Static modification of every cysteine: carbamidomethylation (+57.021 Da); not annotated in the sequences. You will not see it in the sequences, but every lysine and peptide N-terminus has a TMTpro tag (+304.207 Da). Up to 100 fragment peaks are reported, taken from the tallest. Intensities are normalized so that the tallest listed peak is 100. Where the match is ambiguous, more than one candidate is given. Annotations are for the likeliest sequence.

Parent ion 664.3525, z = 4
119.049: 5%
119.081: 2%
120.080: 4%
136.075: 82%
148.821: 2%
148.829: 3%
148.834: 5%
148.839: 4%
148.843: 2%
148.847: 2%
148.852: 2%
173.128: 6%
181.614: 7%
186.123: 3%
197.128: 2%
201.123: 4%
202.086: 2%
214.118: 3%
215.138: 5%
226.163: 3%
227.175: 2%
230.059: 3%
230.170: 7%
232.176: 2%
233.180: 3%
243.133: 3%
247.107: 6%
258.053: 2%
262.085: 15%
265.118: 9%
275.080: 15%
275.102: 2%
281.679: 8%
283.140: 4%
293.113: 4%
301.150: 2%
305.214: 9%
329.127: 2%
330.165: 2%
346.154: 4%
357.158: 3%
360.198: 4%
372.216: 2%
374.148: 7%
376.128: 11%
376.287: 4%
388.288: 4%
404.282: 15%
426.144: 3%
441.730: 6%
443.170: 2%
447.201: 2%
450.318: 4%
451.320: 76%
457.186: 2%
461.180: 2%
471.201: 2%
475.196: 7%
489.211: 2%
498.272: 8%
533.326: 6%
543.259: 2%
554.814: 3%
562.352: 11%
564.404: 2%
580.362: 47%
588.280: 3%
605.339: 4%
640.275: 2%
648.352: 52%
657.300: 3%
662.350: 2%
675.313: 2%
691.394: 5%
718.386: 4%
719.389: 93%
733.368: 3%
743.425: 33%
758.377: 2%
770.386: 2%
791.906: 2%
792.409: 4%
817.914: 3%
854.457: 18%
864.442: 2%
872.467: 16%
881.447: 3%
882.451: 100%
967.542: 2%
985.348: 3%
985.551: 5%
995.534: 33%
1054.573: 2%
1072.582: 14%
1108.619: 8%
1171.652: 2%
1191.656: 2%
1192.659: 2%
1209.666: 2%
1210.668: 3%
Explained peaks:
imm. Y: 136.08
int SL-CO: 173.13
int NV-CO: 186.12
int LT-H2O: 197.13
int SL: 201.12
int NV: 214.12
int LT: 215.14
y1 2+: 226.16
int IL: 227.18
int LE: 243.13
int TC: 262.09
int EY-CO: 265.12
int CN: 275.08
int EY-H2O: 275.10
y2-H2O 2+: 281.68
int NVS-H2O: 283.14
int EY: 293.11
int NVS: 301.15
cleaved tag: 305.21
int SLE: 330.17
y3 2+: 372.22
int CNV: 374.15
int TCN: 376.13
a1: 376.29
b1: 404.28
y1: 451.32
int CNVS: 461.18
int TCNV: 475.20
int LTCN: 489.21
b2: 533.33
y2-H2O: 562.35
y2: 580.36
b3: 648.35
a4: 691.39
b4: 719.39
y3: 743.43
y4-H2O: 854.46
b5-H2O: 864.44
y4: 872.47
b5: 882.45
y5-H2O: 967.54
y5: 985.55
b6: 995.53
y6-H2O: 1054.57
y6: 1072.58
b7: 1108.62
y7: 1171.65
b8-H2O: 1191.66
b8-H2O 13C: 1192.66
b8: 1209.67
b8 13C: 1210.67
Matches:
  VEDAYILTCNVSLEYEK, 99%
Modifications: only the fixed ones
Formula: C106[13C]14H190N22[15N]4O38S
Theoretical neutral mass: 2653.3806 Da
Intensity explained: 83%
Protein's organism: Homo sapiens
Observed mass: 2653.381 Da

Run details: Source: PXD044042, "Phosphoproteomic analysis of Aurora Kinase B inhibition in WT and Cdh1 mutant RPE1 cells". The sample is from Homo sapiens. Urea lysis, reduction/alkylation, LysC/trypsin digestion, TMT16 labelling, pooling, Fe-NTA phosphopeptide enrichment, StageTip desalting; hrMS2 on Orbitrap Eclipse (flow-through fractionated by basic reverse phase for RTS-SPS-MS3). Experimental condition: strain: RPE1; material: cells; tmt mix: wild type and Cdh1 mutant, barasertib and untreated. Digestion: trypsin. Note that the data were acquired on Orbitrap Eclipse with HCD fragmentation.